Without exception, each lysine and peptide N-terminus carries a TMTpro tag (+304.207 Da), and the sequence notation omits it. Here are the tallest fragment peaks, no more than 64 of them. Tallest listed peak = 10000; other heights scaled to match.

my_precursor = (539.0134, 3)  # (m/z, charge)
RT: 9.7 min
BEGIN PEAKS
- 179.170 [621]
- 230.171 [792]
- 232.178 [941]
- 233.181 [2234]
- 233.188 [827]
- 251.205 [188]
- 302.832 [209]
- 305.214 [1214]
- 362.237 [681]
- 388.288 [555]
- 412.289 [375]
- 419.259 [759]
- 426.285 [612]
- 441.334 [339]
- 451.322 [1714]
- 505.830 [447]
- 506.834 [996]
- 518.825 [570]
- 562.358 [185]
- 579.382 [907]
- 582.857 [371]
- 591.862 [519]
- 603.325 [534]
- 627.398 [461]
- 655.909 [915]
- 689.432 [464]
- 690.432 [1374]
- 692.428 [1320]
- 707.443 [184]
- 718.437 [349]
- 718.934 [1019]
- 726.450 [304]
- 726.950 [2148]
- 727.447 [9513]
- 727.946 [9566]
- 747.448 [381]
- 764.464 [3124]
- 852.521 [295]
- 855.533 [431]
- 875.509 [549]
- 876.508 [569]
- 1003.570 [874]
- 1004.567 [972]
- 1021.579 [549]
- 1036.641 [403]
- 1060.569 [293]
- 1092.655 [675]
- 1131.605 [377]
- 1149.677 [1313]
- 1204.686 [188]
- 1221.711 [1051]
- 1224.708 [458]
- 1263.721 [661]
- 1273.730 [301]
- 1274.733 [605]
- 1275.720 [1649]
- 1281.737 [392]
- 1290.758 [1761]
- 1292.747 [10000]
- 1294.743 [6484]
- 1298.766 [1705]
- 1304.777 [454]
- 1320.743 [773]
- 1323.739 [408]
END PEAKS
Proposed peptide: GKGGQQK 0.85
Modifications: only the fixed ones
Matched intensity: 13%
Bonds covered: 5 of 6
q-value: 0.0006
Residues the ladder does not order: K2-G3
Assigned peaks: y1 (451.322), y2 (579.382), y3 (707.443), y4 (764.464), y6^2 (627.398), b1 (362.237), b3^2 (426.285), b5 (1036.641), b5^2 (518.825), b6^2 (582.857), y2-17 (562.358), y3-18 (689.432), whole tag (305.214)

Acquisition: organism=Mus musculus. Sample conditions: run type: fraction series; material: white adipose tissue; fraction: basic pH reverse phase fraction 34. Proteolysis: trypsin. Fragmentation: HCD; instrument: Q Exactive HF.